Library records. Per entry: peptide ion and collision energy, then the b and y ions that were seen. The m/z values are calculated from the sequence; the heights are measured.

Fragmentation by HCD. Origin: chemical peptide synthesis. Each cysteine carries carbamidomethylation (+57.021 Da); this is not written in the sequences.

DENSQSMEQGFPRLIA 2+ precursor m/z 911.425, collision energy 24
mz: 203.14; rel_int: 21; annotation: y2
mz: 245.08; rel_int: 81; annotation: b2
mz: 316.22; rel_int: 25; annotation: y3
mz: 359.12; rel_int: 119; annotation: b3
mz: 446.15; rel_int: 95; annotation: b4
mz: 472.32; rel_int: 39; annotation: y4
mz: 569.38; rel_int: 999; annotation: y5
mz: 574.21; rel_int: 101; annotation: b5
mz: 661.24; rel_int: 90; annotation: b6
mz: 716.45; rel_int: 87; annotation: y6
mz: 732.37; rel_int: 30; annotation: y13++
mz: 753.82; rel_int: 57; annotation: b13++
mz: 773.47; rel_int: 280; annotation: y7
mz: 789.39; rel_int: 64; annotation: y14++
mz: 810.36; rel_int: 128; annotation: b14++
mz: 901.53; rel_int: 163; annotation: y8
mz: 921.33; rel_int: 59; annotation: b8
mz: 1030.57; rel_int: 201; annotation: y9
mz: 1049.38; rel_int: 59; annotation: b9
mz: 1106.41; rel_int: 44; annotation: b10
mz: 1161.61; rel_int: 105; annotation: y10
mz: 1248.64; rel_int: 190; annotation: y11
mz: 1253.47; rel_int: 128; annotation: b11

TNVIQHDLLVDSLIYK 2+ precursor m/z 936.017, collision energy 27
mz: 147.11; rel_int: 180; annotation: y1
mz: 216.10; rel_int: 508; annotation: b2
mz: 310.18; rel_int: 860; annotation: y2
mz: 315.17; rel_int: 999; annotation: b3
mz: 423.26; rel_int: 253; annotation: y3
mz: 428.25; rel_int: 274; annotation: b4
mz: 517.79; rel_int: 32; annotation: b9++
mz: 536.34; rel_int: 60; annotation: y4
mz: 556.31; rel_int: 141; annotation: b5
mz: 567.32; rel_int: 71; annotation: b10++
mz: 623.38; rel_int: 381; annotation: y5
mz: 624.83; rel_int: 107; annotation: b11++
mz: 658.37; rel_int: 151; annotation: y11++
mz: 668.35; rel_int: 262; annotation: b12++
mz: 693.37; rel_int: 214; annotation: b6
mz: 722.40; rel_int: 111; annotation: y12++
mz: 724.89; rel_int: 108; annotation: b13++
mz: 738.40; rel_int: 268; annotation: y6
mz: 778.94; rel_int: 335; annotation: y13++
mz: 781.43; rel_int: 43; annotation: b14++
mz: 808.39; rel_int: 217; annotation: b7
mz: 828.47; rel_int: 209; annotation: y14++
mz: 837.47; rel_int: 206; annotation: y7
mz: 862.96; rel_int: 20; annotation: b15++
mz: 885.49; rel_int: 69; annotation: y15++
mz: 921.48; rel_int: 222; annotation: b8
mz: 950.56; rel_int: 197; annotation: y8
mz: 1034.56; rel_int: 290; annotation: b9
mz: 1063.64; rel_int: 154; annotation: y9
mz: 1133.63; rel_int: 247; annotation: b10
mz: 1178.67; rel_int: 335; annotation: y10
mz: 1248.66; rel_int: 238; annotation: b11
mz: 1315.73; rel_int: 582; annotation: y11
mz: 1335.69; rel_int: 95; annotation: b12
mz: 1443.78; rel_int: 330; annotation: y12
mz: 1448.77; rel_int: 139; annotation: b13
mz: 1556.87; rel_int: 100; annotation: y13
mz: 1561.86; rel_int: 252; annotation: b14
mz: 1655.94; rel_int: 13; annotation: y14
mz: 1724.92; rel_int: 40; annotation: b15

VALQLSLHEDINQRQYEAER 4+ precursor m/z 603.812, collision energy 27
mz: 171.11; rel_int: 249; annotation: b2
mz: 175.12; rel_int: 39; annotation: y1
mz: 284.20; rel_int: 39; annotation: b3
mz: 629.97; rel_int: 129; annotation: y15+++
mz: 653.83; rel_int: 51; annotation: y10++
mz: 667.66; rel_int: 403; annotation: y16+++
mz: 710.35; rel_int: 391; annotation: y17+++
mz: 711.34; rel_int: 45; annotation: y11++
mz: 748.05; rel_int: 999; annotation: y18+++
mz: 771.72; rel_int: 698; annotation: y19+++
mz: 775.86; rel_int: 114; annotation: y12++
mz: 844.39; rel_int: 101; annotation: y13++
mz: 900.93; rel_int: 49; annotation: y14++
mz: 944.45; rel_int: 132; annotation: y15++
mz: 1000.99; rel_int: 108; annotation: y16++

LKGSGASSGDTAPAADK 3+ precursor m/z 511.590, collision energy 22
mz: 147.11; rel_int: 10; annotation: y1
mz: 242.19; rel_int: 42; annotation: b2
mz: 251.14; rel_int: 292; annotation: y5++
mz: 257.65; rel_int: 3; annotation: b6++
mz: 262.14; rel_int: 30; annotation: y2
mz: 286.66; rel_int: 56; annotation: y6++
mz: 301.17; rel_int: 19; annotation: b7++
mz: 333.18; rel_int: 22; annotation: y3
mz: 337.18; rel_int: 56; annotation: y7++
mz: 344.68; rel_int: 23; annotation: b8++
mz: 373.20; rel_int: 22; annotation: b9++
mz: 386.24; rel_int: 6; annotation: b4
mz: 394.69; rel_int: 24; annotation: y8++
mz: 404.21; rel_int: 23; annotation: y4
mz: 423.20; rel_int: 11; annotation: y9++
mz: 430.71; rel_int: 178; annotation: b10++
mz: 443.26; rel_int: 5; annotation: b5
mz: 466.72; rel_int: 56; annotation: y10++
mz: 481.23; rel_int: 202; annotation: b11++
mz: 501.27; rel_int: 999; annotation: y5
mz: 510.24; rel_int: 37; annotation: y11++
mz: 514.30; rel_int: 74; annotation: b6
mz: 516.75; rel_int: 181; annotation: b12++
mz: 565.28; rel_int: 9; annotation: b13++
mz: 572.30; rel_int: 232; annotation: y6
mz: 600.80; rel_int: 6; annotation: b14++
mz: 601.33; rel_int: 84; annotation: b7
mz: 636.31; rel_int: 9; annotation: b15++
mz: 646.29; rel_int: 18; annotation: y15++
mz: 673.35; rel_int: 175; annotation: y7
mz: 688.36; rel_int: 63; annotation: b8
mz: 693.83; rel_int: 5; annotation: b16++
mz: 710.34; rel_int: 10; annotation: y16++
mz: 745.38; rel_int: 37; annotation: b9
mz: 788.38; rel_int: 97; annotation: y8
mz: 845.40; rel_int: 92; annotation: y9
mz: 860.41; rel_int: 75; annotation: b10
mz: 932.43; rel_int: 22; annotation: y10
mz: 961.46; rel_int: 44; annotation: b11
mz: 1019.46; rel_int: 3; annotation: y11
mz: 1032.50; rel_int: 66; annotation: b12

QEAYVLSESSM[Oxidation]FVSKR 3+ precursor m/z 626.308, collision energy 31
mz: 175.12; rel_int: 233; annotation: y1
mz: 258.11; rel_int: 228; annotation: b2
mz: 329.15; rel_int: 229; annotation: b3
mz: 390.25; rel_int: 376; annotation: y3
mz: 435.73; rel_int: 139; annotation: y7++
mz: 479.24; rel_int: 420; annotation: y8++
mz: 489.31; rel_int: 272; annotation: y4
mz: 543.77; rel_int: 206; annotation: y9++
mz: 587.28; rel_int: 919; annotation: y10++
mz: 636.38; rel_int: 433; annotation: y5
mz: 643.82; rel_int: 999; annotation: y11++
mz: 693.36; rel_int: 515; annotation: y12++
mz: 774.89; rel_int: 203; annotation: y13++
mz: 783.42; rel_int: 241; annotation: y6
mz: 810.41; rel_int: 323; annotation: y14++
mz: 870.45; rel_int: 209; annotation: y7
mz: 957.48; rel_int: 369; annotation: y8
mz: 1086.52; rel_int: 100; annotation: y9
mz: 1173.56; rel_int: 350; annotation: y10
mz: 1286.64; rel_int: 98; annotation: y11

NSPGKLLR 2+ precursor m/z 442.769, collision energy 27
mz: 175.12; rel_int: 38; annotation: y1
mz: 202.08; rel_int: 194; annotation: b2
mz: 288.20; rel_int: 22; annotation: y2
mz: 293.71; rel_int: 8; annotation: y5++
mz: 299.14; rel_int: 10; annotation: b3
mz: 342.23; rel_int: 999; annotation: y6++
mz: 385.75; rel_int: 221; annotation: y7++
mz: 401.29; rel_int: 63; annotation: y3
mz: 529.38; rel_int: 28; annotation: y4
mz: 586.40; rel_int: 97; annotation: y5
mz: 597.34; rel_int: 6; annotation: b6
mz: 683.46; rel_int: 598; annotation: y6
mz: 710.42; rel_int: 8; annotation: b7
mz: 770.49; rel_int: 16; annotation: y7

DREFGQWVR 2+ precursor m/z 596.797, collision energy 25
mz: 175.12; rel_int: 125; annotation: y1
mz: 272.14; rel_int: 23; annotation: b2
mz: 274.19; rel_int: 9; annotation: y2
mz: 401.18; rel_int: 18; annotation: b3
mz: 460.21; rel_int: 11; annotation: b7++
mz: 460.27; rel_int: 12; annotation: y3
mz: 509.74; rel_int: 11; annotation: b8++
mz: 539.28; rel_int: 999; annotation: y8++
mz: 548.25; rel_int: 9; annotation: b4
mz: 645.35; rel_int: 37; annotation: y5
mz: 733.33; rel_int: 28; annotation: b6
mz: 792.42; rel_int: 41; annotation: y6
mz: 919.41; rel_int: 34; annotation: b7
mz: 921.46; rel_int: 53; annotation: y7
mz: 1018.47; rel_int: 74; annotation: b8